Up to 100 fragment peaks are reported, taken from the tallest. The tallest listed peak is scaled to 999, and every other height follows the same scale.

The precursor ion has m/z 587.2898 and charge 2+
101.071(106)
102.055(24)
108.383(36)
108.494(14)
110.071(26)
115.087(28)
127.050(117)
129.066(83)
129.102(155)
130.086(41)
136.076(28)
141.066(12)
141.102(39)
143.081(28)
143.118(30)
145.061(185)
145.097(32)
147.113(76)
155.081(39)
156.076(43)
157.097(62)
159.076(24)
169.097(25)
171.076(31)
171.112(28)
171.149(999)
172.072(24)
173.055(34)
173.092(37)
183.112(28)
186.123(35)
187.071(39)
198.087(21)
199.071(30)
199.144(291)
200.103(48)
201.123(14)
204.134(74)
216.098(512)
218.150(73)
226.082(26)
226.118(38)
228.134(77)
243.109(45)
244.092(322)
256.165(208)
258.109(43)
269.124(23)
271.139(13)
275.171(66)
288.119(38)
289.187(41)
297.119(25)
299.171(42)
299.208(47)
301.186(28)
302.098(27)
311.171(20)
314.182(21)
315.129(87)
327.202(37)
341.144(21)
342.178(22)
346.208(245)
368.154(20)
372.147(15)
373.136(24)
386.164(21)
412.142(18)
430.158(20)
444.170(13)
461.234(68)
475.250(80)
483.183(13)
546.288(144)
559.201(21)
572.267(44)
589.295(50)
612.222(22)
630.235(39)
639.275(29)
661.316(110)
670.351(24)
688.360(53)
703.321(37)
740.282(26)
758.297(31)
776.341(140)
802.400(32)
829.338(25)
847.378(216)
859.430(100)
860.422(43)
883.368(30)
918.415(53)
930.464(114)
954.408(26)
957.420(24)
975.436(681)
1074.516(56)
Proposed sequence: VVGAADDAEGAAK
Conf.: 0.99
Other possibilities: none found
Formula: C48H80N14O20
Calculated monoisotopic mass: 1172.5673 Da
Precursor mass error: -1.9 ppm
Neutral mass: 1172.565 Da
Specificity: one end was not made by the enzyme
Peak assignments: y1 147.113, y2 218.150, y3 289.187, y4 346.208, y5 475.250, y6 546.288, y7 661.316, y8 776.341, y9 847.378, y10 918.415, y11 975.436, b2 199.144, b3 256.165, b4 327.202, y1-H2O 129.102, y1-NH3 130.086, y2-NH3 201.123, y11-H2O 957.420, a2 171.149, a4 299.208, internal GA-CO 101.071, internal AA-CO 115.087, internal GA 129.066, internal AA 143.081, internal VG 157.097, internal AD-CO 159.076, internal AD 187.071, internal GAA 200.103, internal VGA 228.134, internal AAD 258.109, internal VGAA 299.171, internal ADD 302.098, internal GAAD 315.129, internal AADD 373.136, imm E 102.055

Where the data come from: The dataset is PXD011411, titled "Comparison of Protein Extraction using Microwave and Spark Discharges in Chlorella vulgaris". Sample: Chlorella vulgaris. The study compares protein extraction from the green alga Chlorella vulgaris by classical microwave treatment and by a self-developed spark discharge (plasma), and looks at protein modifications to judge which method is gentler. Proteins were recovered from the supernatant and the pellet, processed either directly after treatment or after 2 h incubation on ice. Sample details: material: whole cells; treatment: spark discharge; extract: pellet; time: directly processed. The peptides result from digestion with trypsin. Spectra were acquired by HCD fragmentation; the instrument was Q Exactive.